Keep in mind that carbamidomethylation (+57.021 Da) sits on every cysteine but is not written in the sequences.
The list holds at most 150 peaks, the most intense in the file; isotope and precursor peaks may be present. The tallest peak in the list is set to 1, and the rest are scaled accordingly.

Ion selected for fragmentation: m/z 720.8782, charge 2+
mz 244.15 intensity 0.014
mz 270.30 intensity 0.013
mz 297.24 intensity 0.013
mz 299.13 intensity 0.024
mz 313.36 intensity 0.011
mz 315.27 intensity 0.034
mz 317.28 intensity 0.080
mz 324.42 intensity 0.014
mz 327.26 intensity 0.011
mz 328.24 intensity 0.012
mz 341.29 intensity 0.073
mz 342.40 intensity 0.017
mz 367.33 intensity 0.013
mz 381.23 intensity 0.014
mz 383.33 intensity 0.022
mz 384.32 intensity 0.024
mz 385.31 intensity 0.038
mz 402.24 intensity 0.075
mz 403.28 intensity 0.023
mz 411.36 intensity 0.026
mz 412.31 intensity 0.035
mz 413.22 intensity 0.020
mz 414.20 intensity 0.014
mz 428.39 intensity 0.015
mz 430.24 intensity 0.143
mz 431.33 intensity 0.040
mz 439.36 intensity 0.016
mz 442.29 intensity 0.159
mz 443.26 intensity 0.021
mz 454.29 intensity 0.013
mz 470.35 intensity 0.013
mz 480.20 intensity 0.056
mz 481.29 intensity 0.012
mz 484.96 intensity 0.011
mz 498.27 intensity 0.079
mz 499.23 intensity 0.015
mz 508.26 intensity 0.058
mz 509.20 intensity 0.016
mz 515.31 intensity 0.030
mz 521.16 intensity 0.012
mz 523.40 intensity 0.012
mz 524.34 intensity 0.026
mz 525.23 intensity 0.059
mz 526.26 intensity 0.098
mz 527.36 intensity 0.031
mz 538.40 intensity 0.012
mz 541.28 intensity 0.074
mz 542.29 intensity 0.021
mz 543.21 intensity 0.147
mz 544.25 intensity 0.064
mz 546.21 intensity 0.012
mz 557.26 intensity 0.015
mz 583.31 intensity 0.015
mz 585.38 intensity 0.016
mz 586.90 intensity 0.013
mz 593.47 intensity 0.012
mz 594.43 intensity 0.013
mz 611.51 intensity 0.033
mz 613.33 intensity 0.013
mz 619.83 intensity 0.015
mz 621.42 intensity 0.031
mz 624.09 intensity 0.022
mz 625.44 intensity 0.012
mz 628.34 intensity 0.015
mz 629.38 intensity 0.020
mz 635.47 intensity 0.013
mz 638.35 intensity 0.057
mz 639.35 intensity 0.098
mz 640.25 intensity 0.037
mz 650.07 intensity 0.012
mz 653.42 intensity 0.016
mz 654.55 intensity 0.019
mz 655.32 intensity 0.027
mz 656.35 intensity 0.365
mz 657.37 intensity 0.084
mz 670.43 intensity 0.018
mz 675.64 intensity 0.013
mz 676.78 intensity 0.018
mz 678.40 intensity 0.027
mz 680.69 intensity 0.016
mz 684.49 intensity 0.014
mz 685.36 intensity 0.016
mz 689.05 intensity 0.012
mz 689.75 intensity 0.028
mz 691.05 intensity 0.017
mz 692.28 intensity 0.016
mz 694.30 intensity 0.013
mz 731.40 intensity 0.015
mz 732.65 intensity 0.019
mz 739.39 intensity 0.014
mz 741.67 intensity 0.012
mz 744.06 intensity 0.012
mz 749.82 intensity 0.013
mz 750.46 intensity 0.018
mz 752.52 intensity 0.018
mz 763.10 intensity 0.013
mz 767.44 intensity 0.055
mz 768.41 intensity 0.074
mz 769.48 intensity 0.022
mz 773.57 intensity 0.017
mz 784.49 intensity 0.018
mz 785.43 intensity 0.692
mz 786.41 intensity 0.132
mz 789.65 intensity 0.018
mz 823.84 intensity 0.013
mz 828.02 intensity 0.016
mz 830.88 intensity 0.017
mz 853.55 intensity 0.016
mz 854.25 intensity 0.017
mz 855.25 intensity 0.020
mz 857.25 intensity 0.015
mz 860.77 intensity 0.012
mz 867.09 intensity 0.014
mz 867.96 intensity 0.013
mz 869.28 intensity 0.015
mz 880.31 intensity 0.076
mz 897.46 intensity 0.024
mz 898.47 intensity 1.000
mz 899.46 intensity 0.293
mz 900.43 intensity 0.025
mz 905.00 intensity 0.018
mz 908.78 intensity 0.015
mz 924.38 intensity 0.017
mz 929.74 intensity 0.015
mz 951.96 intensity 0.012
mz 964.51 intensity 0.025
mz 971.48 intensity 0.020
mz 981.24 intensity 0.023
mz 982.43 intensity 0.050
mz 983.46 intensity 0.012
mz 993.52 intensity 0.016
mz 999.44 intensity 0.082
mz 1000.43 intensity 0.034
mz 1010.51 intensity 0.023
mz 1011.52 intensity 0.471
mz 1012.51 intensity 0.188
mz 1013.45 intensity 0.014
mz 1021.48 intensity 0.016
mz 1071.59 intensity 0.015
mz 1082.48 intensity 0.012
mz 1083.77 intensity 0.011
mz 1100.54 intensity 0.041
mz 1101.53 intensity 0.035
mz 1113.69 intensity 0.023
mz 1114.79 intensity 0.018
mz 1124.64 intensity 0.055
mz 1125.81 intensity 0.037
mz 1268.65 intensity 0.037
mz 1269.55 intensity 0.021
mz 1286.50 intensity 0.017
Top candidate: DSNLLLEDVTWK(+8)
Chance of being right: 99%
Modified residues: a heavy SILAC label on K12
Chemical formula: C58[13C]6H101N13[15N]2O22
Monoisotopic mass: 1439.7388 Da
Cleavages seen: 7 of 11
Organism: Homo sapiens
Order taken from the database: D1-N3, E7-D8, W11-K12
Fragment ions: 299.13 -> b3-18 | 317.28 -> b3 | 341.29 -> y2 | 402.24 -> a4 | 412.31 -> b4-18 | 430.24 -> b4 | 431.33 -> b4 isotope | 442.29 -> y3 | 443.26 -> y3 isotope | 515.31 -> a5 | 524.34 -> y4-17 | 525.23 -> b5-18 | 526.26 -> b5-17 | 527.36 -> b5-17 isotope | 541.28 -> y4 | 542.29 -> y4 isotope | 543.21 -> b5 | 544.25 -> b5 isotope | 639.35 -> b6-17 or y5-17 | 656.35 -> y5 or b6 | 785.43 -> y6 | 786.41 -> y6 isotope | 898.47 -> y7 | 899.46 -> y7 isotope | 900.43 -> b8 | 982.43 -> b9-17 | 983.46 -> b9-17 isotope | 999.44 -> b9 | 1000.43 -> b9 isotope | 1011.52 -> y8 | 1012.51 -> y8 isotope | 1100.54 -> b10 | 1101.53 -> b10 isotope | 1124.64 -> y9 | 1125.81 -> y9 isotope | 1268.65 -> b11-18

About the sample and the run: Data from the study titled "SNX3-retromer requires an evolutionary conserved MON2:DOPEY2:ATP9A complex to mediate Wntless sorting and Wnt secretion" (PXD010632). Source species: Homo sapiens. Conditions of this sample: strain: RPE-1; material: cell lysate; extract: GFP nanotrap immunoprecipitation; silac channels: GFP (light), GFP-SNX3 (medium), GFP-SNX12 (heavy). The sample was digested using trypsin. Instrument: LTQ Orbitrap Velos, CID. The fragment scans are low resolution (about ±0.5 m/z).